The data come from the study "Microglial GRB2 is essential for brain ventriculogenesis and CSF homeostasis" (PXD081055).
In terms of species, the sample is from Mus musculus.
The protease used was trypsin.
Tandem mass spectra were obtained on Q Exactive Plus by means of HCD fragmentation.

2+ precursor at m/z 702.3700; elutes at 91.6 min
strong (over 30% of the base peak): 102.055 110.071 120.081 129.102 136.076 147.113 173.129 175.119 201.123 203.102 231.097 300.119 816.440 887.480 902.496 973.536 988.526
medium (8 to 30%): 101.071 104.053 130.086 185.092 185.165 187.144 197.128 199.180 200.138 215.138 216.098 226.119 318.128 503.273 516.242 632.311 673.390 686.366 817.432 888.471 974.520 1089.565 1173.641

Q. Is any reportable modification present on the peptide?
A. No reportable modification.

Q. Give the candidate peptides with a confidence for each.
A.
1. TESIATQAENLVK [secure, 99%]

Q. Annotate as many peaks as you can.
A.
  129.102 y1-H2O
  147.113 y1
  231.097 b2
  973.536 y9
  300.119 b3-H2O
  203.102 a2
  902.496 y8
  102.055 E immonium
  130.086 y1-NH3
  318.128 b3
  101.071 Q immonium
  673.390 y6
  1173.641 y11

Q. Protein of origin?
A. Nesprin-1 (Syne1, Q6ZWR6), residues 1387 to 1399.